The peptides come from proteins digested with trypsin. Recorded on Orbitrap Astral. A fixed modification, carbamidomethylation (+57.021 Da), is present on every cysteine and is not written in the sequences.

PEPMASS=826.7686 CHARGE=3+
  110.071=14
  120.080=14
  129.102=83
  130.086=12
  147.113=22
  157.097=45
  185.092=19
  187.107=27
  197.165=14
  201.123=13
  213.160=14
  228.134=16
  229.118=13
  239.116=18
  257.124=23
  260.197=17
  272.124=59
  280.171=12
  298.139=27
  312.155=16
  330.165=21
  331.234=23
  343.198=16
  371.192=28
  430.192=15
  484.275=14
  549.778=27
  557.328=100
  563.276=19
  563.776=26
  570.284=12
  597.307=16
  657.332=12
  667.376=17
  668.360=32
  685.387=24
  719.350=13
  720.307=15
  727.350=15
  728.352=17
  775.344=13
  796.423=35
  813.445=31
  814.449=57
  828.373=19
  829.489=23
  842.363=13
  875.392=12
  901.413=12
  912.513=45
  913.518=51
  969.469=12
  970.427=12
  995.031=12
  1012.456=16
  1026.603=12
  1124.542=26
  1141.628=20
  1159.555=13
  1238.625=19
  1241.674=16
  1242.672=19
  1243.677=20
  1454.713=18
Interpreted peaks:
mz,ion
147.113,y1
260.197,y2
331.234,y3
557.328,y5
685.387,y6
343.198,y6 2+
813.445,y7
912.513,y8
1241.674,y11
157.097,b2
272.124,b3
371.192,b4
484.275,b5
1124.542,b10
727.350,b13 2+
130.086,y1-NH3
667.376,y6-H2O
668.360,y6-NH3
796.423,y7-NH3
129.102,a2
201.123,internal-DI-CO
213.160,internal-VL
228.134,internal-NL
229.118,internal-DI
257.124,internal-QQ
298.139,internal-PEA
312.155,internal-LTD-H2O
330.165,internal-LTD
110.071,immonium H
913.518,y8 iso1
1242.672,y11 iso1
1243.677,y11 iso2
Peptide call: GVDVLEM[+15.9949]HNLLTDIVQQPEALK
How sure: almost certain, 99%
Other contenders: nothing close
Chemical formula: C108H180N28O36S | Intensity explained: 62% | Bonds covered: 14 of 21 | Measured neutral mass: 2477.284 Da | Order not fixed by the main ion series: G1-V2, E6-L10, T12-D13, P18-E19